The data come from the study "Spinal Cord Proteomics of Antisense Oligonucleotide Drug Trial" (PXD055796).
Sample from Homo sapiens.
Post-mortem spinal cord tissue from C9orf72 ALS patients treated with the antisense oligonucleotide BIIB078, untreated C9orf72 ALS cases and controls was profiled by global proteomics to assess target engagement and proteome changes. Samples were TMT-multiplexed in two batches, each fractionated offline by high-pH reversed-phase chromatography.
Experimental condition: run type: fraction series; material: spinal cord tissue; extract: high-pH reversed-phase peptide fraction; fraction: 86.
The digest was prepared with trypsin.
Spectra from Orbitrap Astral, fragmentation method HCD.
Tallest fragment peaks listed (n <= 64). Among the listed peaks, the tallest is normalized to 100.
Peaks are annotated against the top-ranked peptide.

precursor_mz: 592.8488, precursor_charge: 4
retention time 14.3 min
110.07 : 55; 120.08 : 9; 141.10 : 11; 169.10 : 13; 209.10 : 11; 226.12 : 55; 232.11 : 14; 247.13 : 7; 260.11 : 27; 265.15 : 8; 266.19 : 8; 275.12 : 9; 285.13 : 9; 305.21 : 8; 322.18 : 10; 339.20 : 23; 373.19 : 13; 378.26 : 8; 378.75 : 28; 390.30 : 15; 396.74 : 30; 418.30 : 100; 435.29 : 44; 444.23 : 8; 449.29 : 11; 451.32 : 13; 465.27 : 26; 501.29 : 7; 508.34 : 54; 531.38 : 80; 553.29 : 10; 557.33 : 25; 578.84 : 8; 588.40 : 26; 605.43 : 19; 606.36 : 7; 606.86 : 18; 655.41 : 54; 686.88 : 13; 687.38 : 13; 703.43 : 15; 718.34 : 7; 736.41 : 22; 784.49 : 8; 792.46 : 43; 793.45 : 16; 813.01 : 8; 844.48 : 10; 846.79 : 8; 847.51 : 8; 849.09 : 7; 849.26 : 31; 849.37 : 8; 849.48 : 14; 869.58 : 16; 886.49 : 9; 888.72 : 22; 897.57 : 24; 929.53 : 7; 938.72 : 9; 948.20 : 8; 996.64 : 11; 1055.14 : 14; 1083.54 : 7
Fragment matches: 418.30 b1; 531.38 b2; 110.07 imm H; 655.41 y3; 508.34 y2; 792.46 y4; 396.74 y4^2; 260.11 internal VC[+57.0215]; 465.27 y5^2; 588.40 b3; 557.33 y7^2; 897.57 b6; 736.41 y10^2; 606.86 y8^2; 869.58 a6; 390.30 a1; 232.11 internal VC[+57.0215]-CO; 373.19 internal LVC[+57.0215]; 687.38 y9^2 13C; 686.88 y9^2; 451.32 y1; 996.64 b7; 209.10 internal AH; 322.18 internal LAH; 285.13 internal HF; 275.12 internal HH; 120.08 imm F; 784.49 b5; 444.23 internal C[+57.0215]VLA; 305.21 intact tag; 929.53 y5; 247.13 internal HH-CO
First choice: [+304.2071]-LLGN[-17.0265]VLVC[+57.0215]VLAHHFGK[+304.2071], more likely than not